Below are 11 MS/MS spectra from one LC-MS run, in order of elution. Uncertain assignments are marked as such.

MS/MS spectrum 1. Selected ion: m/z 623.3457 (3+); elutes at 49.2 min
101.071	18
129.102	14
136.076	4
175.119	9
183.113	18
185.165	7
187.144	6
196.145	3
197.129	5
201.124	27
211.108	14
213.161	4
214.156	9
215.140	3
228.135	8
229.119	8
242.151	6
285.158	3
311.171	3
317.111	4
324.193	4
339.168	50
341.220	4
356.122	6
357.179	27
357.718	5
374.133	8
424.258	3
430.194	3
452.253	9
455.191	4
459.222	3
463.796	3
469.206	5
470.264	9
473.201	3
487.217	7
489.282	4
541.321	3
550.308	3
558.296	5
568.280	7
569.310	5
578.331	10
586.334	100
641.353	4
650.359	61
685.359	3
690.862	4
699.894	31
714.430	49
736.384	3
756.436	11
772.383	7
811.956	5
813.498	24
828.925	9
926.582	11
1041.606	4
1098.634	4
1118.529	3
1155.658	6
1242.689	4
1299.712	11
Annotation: no assignments
Candidates, best first: unknown

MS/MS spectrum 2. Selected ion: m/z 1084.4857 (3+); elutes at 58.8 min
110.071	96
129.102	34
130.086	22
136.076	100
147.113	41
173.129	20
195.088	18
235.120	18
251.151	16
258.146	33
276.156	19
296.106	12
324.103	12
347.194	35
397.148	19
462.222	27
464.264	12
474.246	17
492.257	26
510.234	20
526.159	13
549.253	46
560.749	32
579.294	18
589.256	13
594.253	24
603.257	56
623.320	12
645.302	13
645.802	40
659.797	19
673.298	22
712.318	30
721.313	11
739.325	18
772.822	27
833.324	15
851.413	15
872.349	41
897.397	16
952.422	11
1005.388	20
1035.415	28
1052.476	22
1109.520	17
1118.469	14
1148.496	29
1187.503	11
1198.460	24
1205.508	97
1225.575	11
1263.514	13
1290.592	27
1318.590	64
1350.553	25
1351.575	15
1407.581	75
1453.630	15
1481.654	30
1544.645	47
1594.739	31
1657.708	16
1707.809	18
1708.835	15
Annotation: 147.113: y1+; 276.156: y2+; 347.194: y3+; 462.222: y4+; 549.253: y5+; 712.318: y6+; 872.349: y7+; 1035.415: y8+; 1263.514: y10+; 1350.553: y11+; 1407.581: y12+; 1544.645: y13+; 772.822: y13++; 1657.708: y14+; 258.146: b3+; 492.257: b5+; 579.294: b6+; 739.325: b7+; 897.397: b9+; 1148.496: b12+; 1205.508: b13+; 603.257: b13++; 1318.590: b14+; 659.797: b14++; 1481.654: b15+; 1594.739: b16+; 1707.809: b17+; 1052.476: b21++; 129.102: y1-H2O+; 130.086: y1-NH3+; 474.246: b5-H2O+; 721.313: b7-H2O+; 1187.503: b13-H2O+; 594.253: b13-H2O++; 173.129: a2+; 464.264: a5+; 1290.592: a14+; 195.088: internal HG; 235.120: internal PH; 251.151: internal IH; 296.106: internal YC(+57.02)-CO; 324.103: internal YC(+57.02); 397.148: internal HGSD; 526.159: internal C(+57.02)YSD; 110.071: imm H; 136.076: imm Y
Candidates, best first: {"SLGPHSC(+57.02)SAN(-17.03)GPGLYLIHGSDLYC(+57.02)YSDAEK": "65%"}

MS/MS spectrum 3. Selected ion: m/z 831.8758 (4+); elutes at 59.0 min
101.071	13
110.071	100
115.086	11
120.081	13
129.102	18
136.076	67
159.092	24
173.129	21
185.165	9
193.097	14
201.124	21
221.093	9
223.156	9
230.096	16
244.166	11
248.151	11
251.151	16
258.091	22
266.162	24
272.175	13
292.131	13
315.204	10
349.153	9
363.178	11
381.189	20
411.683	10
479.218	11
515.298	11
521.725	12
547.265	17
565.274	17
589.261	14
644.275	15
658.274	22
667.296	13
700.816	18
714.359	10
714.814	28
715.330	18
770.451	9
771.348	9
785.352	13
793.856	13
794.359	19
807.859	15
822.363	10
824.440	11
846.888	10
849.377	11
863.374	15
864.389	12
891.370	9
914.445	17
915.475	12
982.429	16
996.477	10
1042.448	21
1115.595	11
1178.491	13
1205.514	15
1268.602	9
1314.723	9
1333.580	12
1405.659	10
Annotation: 515.298: y4+; 824.440: y7+; 1268.602: y11+; 1405.659: y12+; 846.888: y15++; 996.477: y17++; 266.162: b2+; 381.189: b3+; 565.274: b5+; 822.363: b7+; 411.683: b7++; 1042.448: b9+; 521.725: b9++; 1205.514: b10+; 1333.580: b11+; 667.296: b11++; 794.359: y14-H2O++; 248.151: b2-H2O+; 363.178: b3-H2O+; 547.265: b5-H2O+; 658.274: b11-H2O++; 807.859: b13-H2O++; 173.129: internal LS-CO; 193.097: internal YG-CO; 201.124: internal LS; 221.093: internal YG; 223.156: internal HL-CO; 230.096: internal PC(+57.02)-CO; 251.151: internal HL; 258.091: internal PC(+57.02); 292.131: internal YQ; 349.153: internal GYQ; 101.071: imm Q; 110.071: imm H; 120.081: imm F; 136.076: imm Y; 159.092: imm W
Candidates, best first: {"HKDPSPC(+57.02)YGYQWLSAEHEEADHTAHLVF": "90%"}

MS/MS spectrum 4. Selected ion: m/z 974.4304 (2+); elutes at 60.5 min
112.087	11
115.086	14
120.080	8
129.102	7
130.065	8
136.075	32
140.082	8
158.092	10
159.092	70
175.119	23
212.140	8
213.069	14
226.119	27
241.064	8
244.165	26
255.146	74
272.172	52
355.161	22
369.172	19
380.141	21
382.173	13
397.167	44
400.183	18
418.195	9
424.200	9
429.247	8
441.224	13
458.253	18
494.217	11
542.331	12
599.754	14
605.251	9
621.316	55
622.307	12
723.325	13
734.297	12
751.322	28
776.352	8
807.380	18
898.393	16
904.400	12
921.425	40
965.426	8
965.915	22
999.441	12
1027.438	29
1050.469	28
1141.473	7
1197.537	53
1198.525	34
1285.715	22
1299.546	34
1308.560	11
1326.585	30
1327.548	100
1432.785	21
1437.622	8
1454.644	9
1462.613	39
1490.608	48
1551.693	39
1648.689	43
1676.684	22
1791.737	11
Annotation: 175.119: y1+; 272.172: y2+; 458.253: y3+; 621.316: y4+; 807.380: y6+; 921.425: y7+; 1050.469: y8+; 1197.537: y9+; 1326.585: y10+; 1454.644: y11+; 1551.693: y12+; 776.352: y12++; 241.064: b2+; 397.167: b3+; 494.217: b4+; 751.322: b6+; 898.393: b7+; 1027.438: b8+; 1141.473: b9+; 599.754: b10++; 1327.548: b11+; 1490.608: b12+; 1676.684: b13+; 158.092: y1-NH3+; 255.146: y2-NH3+; 441.224: y3-NH3+; 904.400: y7-NH3+; 1308.560: y10-H2O+; 1437.622: y11-NH3+; 380.141: b3-NH3+; 605.251: b5-NH3+; 734.297: b6-NH3+; 213.069: a2+; 369.172: a3+; 723.325: a6+; 999.441: a8+; 1299.546: a11+; 1462.613: a12+; 1648.689: a13+; 965.426: precursor-H2O++; 965.915: precursor-NH3++; 226.119: internal PQ; 355.161: internal PQE; 112.087: imm R-NH3; 120.080: imm F; 136.075: imm Y; 159.092: imm W
Candidates, best first: {"C(+39.99)PRPQEFENGEYWPR": "75%"}

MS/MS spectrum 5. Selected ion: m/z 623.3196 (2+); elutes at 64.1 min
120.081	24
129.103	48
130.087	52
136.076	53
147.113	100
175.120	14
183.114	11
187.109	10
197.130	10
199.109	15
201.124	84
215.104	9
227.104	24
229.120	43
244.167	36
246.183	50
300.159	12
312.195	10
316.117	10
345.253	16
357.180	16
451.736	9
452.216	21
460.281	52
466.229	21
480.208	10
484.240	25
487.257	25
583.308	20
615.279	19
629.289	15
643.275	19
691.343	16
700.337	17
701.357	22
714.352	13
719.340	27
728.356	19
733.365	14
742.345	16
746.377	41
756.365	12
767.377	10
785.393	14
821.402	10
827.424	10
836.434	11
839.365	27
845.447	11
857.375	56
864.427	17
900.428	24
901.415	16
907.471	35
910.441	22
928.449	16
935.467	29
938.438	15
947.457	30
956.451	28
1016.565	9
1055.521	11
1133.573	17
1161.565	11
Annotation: 147.113: y1+; 246.183: y2+; 345.253: y3+; 484.240: y4+; 583.308: y5+; 746.377: y6+; 845.447: y7+; 229.120: b2+; 300.159: b3+; 129.103: y1-H2O+; 130.087: y1-NH3+; 466.229: y4-H2O+; 728.356: y6-H2O+; 827.424: y7-H2O+; 201.124: a2+; 136.076: imm Y
Candidates, best first: {"DLATVYVDVVK plus an aluminium ion in place of three protons (+23.958 Da), site not determined": "90%"}

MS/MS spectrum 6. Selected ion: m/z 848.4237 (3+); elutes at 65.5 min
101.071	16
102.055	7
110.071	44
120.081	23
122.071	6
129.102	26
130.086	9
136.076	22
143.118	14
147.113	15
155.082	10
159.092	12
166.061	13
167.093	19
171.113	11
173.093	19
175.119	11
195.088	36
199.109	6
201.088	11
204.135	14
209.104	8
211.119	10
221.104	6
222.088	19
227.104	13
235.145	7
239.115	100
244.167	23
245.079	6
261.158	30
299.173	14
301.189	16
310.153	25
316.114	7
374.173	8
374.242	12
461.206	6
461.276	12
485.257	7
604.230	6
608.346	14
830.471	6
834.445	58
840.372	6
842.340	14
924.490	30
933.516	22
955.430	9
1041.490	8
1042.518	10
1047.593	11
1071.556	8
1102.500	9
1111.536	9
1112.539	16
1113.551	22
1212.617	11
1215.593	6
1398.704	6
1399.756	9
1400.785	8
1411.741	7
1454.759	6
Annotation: 147.113: y1+; 204.135: y2+; 261.158: y3+; 374.242: y4+; 461.276: y5+; 608.346: y6+; 834.445: y8+; 933.516: y9+; 239.115: b2+; 310.153: b3+; 842.340: b9+; 955.430: b10+; 1102.500: b11+; 1041.490: b19++; 129.102: y1-H2O+; 130.086: y1-NH3+; 1212.617: y23-NH3++; 221.104: b2-H2O+; 211.119: a2+; 143.118: internal LG-CO; 171.113: internal LG; 199.109: internal PE-CO; 209.104: internal HA; 227.104: internal PE; 374.173: internal PEF; 461.206: internal PEFS; 102.055: imm E; 110.071: imm H; 120.081: imm F
Candidates, best first: {"THAGGSESDIFTHLRVPEFSLGGK at M+1": "90%"}

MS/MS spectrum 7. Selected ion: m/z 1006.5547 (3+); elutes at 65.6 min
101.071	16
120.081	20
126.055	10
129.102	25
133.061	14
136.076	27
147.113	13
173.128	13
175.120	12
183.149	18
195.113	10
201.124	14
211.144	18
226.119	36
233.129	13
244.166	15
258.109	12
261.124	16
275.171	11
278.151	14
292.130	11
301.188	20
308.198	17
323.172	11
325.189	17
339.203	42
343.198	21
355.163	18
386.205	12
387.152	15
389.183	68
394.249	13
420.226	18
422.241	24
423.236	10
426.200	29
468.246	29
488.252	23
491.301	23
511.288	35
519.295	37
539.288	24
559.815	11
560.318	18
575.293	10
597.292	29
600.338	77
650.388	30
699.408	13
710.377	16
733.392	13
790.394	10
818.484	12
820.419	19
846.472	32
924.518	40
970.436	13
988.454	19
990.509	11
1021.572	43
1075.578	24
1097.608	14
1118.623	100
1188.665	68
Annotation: 147.113: y1+; 275.171: y2+; 600.338: y5+; 699.408: y6+; 924.518: y8+; 1021.572: y9+; 511.288: y9++; 1118.623: y10+; 559.815: y10++; 343.198: b3+; 650.388: b6+; 1075.578: b10+; 1188.665: b11+; 129.102: y1-H2O+; 386.205: y3-H2O+; 211.144: b2-NH3+; 325.189: b3-H2O+; 422.241: b4-H2O+; 519.295: b5-H2O+; 195.113: internal PP; 226.119: internal PQ; 258.109: internal QE; 308.198: internal PPL; 323.172: internal PPQ; 339.203: internal LPQ; 355.163: internal PQE; 387.152: internal QEE; 420.226: internal PPPQ; 426.200: internal PQEA; 468.246: internal LPQE; 597.292: internal PLQEE; 710.377: internal PLQEEL; 101.071: imm Q; 560.318: y10++ M+1
Candidates, best first: {"KVDPPLPQEAIPLQEELPPPQVPVEQK at M+2": "90%"}

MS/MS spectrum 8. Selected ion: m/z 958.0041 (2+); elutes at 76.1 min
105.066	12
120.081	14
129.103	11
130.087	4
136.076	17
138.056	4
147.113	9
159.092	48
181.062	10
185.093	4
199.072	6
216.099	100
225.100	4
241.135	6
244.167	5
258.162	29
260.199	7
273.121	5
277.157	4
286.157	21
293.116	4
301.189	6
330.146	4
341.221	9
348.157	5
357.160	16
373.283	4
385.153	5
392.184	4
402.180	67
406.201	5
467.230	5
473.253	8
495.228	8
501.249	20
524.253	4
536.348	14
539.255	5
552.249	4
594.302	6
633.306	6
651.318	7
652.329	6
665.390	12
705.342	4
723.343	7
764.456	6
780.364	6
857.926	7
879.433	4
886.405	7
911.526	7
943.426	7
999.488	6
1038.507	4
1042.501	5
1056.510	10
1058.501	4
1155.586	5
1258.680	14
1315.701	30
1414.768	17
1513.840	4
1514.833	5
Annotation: 147.113: y1+; 260.199: y2+; 373.283: y3+; 536.348: y4+; 665.390: y5+; 764.456: y6+; 911.526: y7+; 1258.680: y10+; 1315.701: y11+; 1414.768: y12+; 1513.840: y13+; 216.099: b2+; 402.180: b3+; 501.249: b4+; 129.103: y1-H2O+; 130.087: y1-NH3+; 199.072: b2-NH3+; 385.153: b3-NH3+; 473.253: a4+; 185.093: internal PS; 258.162: internal WV-CO; 277.157: internal YL; 286.157: internal WV; 293.116: internal EY; 330.146: internal PSY-H2O; 348.157: internal PSY; 392.184: internal VEY; 406.201: internal EYL; 495.228: internal PSYF; 539.255: internal YFVE; 723.343: internal PSYFVE; 120.081: imm F; 136.076: imm Y; 159.092: imm W; 1514.833: y13+ M+1
Candidates, best first: {"SQWVVGPSYFVEYLIK": "99%"}

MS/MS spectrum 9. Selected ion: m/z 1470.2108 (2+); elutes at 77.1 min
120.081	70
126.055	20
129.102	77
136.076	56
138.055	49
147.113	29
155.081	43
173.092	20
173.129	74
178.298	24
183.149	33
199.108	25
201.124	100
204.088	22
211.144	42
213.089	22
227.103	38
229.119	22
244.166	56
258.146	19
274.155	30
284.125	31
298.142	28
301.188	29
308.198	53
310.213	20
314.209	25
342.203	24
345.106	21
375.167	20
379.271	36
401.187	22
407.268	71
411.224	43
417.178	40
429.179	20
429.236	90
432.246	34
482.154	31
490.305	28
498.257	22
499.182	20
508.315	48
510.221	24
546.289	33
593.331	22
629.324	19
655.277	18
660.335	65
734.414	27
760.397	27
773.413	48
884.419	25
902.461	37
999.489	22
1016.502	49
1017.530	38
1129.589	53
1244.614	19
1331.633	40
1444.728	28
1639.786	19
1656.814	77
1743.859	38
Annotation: 147.113: y1+; 432.246: y4+; 546.289: y5+; 660.335: y6+; 773.413: y7+; 902.461: y8+; 1016.502: y9+; 1129.589: y10+; 1244.614: y11+; 1331.633: y12+; 1444.728: y13+; 1656.814: y15+; 1743.859: y16+; 201.124: b2+; 314.209: b3+; 429.236: b4+; 760.397: b7+; 129.102: y1-H2O+; 258.146: y2-H2O+; 1639.786: y15-NH3+; 411.224: b4-H2O+; 173.129: a2+; 213.089: internal PD; 229.119: internal LD; 342.203: internal ILD; 120.081: imm F
Candidates, best first: {"SILDISMMTGFSPDLSDLNELNNGVEK": "99%"}

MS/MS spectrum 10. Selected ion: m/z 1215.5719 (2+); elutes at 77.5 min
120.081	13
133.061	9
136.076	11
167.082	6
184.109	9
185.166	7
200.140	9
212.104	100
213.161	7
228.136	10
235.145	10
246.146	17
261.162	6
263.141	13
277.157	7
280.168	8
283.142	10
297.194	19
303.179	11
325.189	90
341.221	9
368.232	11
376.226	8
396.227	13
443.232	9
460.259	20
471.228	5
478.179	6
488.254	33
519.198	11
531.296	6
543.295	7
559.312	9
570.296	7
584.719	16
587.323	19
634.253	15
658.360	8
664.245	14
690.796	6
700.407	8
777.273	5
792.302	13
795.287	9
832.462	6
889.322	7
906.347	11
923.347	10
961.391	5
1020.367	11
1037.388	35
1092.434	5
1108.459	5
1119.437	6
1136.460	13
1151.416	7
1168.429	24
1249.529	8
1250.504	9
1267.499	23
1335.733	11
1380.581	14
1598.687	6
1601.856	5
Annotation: 133.061: y1+; 246.146: y2+; 832.462: y7+; 795.287: b7+; 923.347: b8+; 1037.388: b9+; 1168.429: b10+; 1267.499: b11+; 1380.581: b12+; 1598.687: b14+; 228.136: y2-H2O+; 777.273: b7-H2O+; 1020.367: b9-NH3+; 283.142: internal APN; 325.189: internal PNI; 376.226: internal IYV; 396.227: internal APNI; 478.179: internal PYGC(+57.02); 488.254: internal PNIY; 587.323: internal PNIYV; 664.245: internal PYGC(+57.02)GE; 700.407: internal PNIYVL; 120.081: imm F; 136.076: imm Y
Candidates, best first: {"MPYGC(+57.02)GEQNMVLFAPNIYVLN": "90%"}

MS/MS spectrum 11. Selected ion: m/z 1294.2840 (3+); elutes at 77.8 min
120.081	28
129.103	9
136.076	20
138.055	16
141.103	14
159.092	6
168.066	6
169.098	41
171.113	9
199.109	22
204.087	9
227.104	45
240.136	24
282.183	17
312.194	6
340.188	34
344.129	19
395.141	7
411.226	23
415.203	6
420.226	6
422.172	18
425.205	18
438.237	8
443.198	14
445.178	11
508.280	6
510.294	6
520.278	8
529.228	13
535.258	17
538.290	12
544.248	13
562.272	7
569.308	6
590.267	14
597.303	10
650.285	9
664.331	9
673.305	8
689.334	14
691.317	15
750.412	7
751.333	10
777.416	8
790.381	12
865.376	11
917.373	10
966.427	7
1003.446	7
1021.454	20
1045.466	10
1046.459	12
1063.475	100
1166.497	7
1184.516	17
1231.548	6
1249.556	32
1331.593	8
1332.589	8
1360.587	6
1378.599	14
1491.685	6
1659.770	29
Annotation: 422.172: y3+; 535.258: y4+; 650.285: y5+; 751.333: y6+; 865.376: y7+; 966.427: y8+; 1063.475: y9+; 1249.556: y10+; 1378.599: y11+; 1491.685: y12+; 1659.770: y14+; 199.109: b2+; 445.178: b4+; 544.248: b5+; 691.317: b6+; 790.381: b7+; 1021.454: b9+; 1184.516: b10+; 1331.593: b11+; 129.103: y1-H2O+; 1045.466: y9-H2O+; 1046.459: y9-NH3+; 1231.548: y10-H2O+; 1360.587: y11-H2O+; 673.305: b6-H2O+; 1003.446: b9-H2O+; 1166.497: b10-H2O+; 171.113: a2+; 141.103: internal PA-CO; 169.098: internal PA; 227.104: internal PE; 240.136: internal PAA; 282.183: internal LPA; 340.188: internal PEL; 344.129: internal PMD; 395.141: internal C(+57.02)AY; 411.226: internal ELPA; 425.205: internal PTPE; 438.237: internal PAAPT; 443.198: internal PMDV; 508.280: internal PELPA; 529.228: internal PTNTD; 538.290: internal PTPEL; 590.267: internal PMDVF; 597.303: internal PAIEW; 689.334: internal PMDVFV; 120.081: imm F; 136.076: imm Y; 159.092: imm W; 1332.589: b11+ M+1
Candidates, best first: {"TPMDVFVC(+57.02)AYFLPAAPTPELPAIEWPTNTDLC(+57.02)DK at M+1": "99%"}

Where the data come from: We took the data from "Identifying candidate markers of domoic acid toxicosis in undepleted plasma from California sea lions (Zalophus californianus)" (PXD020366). The sample under study is from Zalophus californianus. Digestion was done with trypsin. The instrument was Orbitrap Fusion Lumos.